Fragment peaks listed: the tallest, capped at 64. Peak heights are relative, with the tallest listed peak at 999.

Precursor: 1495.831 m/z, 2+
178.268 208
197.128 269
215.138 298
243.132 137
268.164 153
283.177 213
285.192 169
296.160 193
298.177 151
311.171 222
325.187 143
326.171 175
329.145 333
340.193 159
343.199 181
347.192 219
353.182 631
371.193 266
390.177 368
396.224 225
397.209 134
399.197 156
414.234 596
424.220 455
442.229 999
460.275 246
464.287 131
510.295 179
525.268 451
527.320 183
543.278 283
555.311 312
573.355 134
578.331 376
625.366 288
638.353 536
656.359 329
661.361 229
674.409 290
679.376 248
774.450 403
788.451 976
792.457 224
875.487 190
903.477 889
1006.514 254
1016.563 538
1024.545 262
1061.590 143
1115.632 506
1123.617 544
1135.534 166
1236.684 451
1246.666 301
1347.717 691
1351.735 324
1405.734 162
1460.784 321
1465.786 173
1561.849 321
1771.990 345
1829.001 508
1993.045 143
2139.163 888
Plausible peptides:
#1 EIAGAITPVPGGVGPLTITMVLN[Deamidated]NTLLAEK (prob. 98%)
Calculated mass: 2989.6410 Da | Explained intensity: 63% | Bond coverage: 20 of 29 | Protein: Bifunctional protein FolD (folD, Q99V34) | Position in protein: 250-279 | Organism: Staphylococcus aureus | Observed mass: 2989.647 Da | Order not shown by the fragments: E1-I2, A3-G4, P8-V9, P10-V13, P15-L16, A28-K30
Annotation:
197.13 int. PV
215.14 a2
243.13 b2
268.16 int. GPL
296.16 b3-H2O
298.18 int. TPV
311.17 int. VPGG
343.20 a4
347.19 y3
353.18 b4-H2O
371.19 b4
414.23 a5
424.22 b5-H2O
442.23 b5
460.28 y4
527.32 a6
555.31 b6
573.36 y5
638.35 b7-H2O
656.36 b7
674.41 y6
788.45 y7
903.48 y8
1016.56 y9
1061.59 y21-NH3++
1115.63 y10
1246.67 y11
1347.72 y12
1460.78 y13
1561.85 y14
1771.99 y16
1829.00 y17
2139.16 y21

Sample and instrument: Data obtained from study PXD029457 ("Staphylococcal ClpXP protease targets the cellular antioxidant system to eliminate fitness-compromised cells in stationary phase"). This sample is of Staphylococcus aureus origin. Proteins were cut into peptides with trypsin. Source instrument: Orbitrap Fusion Lumos.